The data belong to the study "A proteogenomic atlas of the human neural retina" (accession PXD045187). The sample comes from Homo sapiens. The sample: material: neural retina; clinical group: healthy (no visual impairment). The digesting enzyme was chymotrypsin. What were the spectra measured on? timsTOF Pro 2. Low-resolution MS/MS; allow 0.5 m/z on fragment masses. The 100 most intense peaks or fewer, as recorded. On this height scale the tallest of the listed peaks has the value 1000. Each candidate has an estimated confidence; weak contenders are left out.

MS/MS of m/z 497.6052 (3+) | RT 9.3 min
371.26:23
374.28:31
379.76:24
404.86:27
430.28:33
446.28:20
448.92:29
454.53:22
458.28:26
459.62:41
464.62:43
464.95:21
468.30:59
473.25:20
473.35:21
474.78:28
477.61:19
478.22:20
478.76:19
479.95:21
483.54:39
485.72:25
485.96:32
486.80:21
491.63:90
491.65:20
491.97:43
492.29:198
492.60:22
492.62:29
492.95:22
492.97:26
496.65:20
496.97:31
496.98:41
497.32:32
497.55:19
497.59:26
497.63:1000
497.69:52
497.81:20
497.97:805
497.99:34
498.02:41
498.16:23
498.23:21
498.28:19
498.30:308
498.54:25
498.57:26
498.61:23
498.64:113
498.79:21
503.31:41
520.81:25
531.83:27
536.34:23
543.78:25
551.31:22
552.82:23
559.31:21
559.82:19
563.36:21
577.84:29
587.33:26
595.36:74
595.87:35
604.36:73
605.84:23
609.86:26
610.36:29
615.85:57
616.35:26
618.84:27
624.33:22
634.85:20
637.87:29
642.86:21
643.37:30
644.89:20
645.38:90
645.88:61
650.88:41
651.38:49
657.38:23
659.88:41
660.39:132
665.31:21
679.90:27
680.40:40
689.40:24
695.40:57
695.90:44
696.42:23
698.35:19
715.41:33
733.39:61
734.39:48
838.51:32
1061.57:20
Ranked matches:
* TAEKSKIETEIKN: 0.99
Modifications: none
Formula: C63H111N17O24
Mass error: -3.4 ppm
Matched intensity: 13%
Measured neutral mass: 1489.794 Da
Order not fixed by the main ion series: S5-K6
Peaks accounted for:
* 374.28 = y3
* 379.76 = b7^2
* 430.28 = b4
* 491.63 = precursor-18^3
* 503.31 = y4
* 559.31 = b10^2
* 595.36 = y10^2
* 604.36 = y5
* 615.85 = b11^2
* 645.38 = b6
* 659.88 = y11^2
* 679.90 = b12^2
* 695.40 = y12^2
* 733.39 = y6
* 1061.57 = y9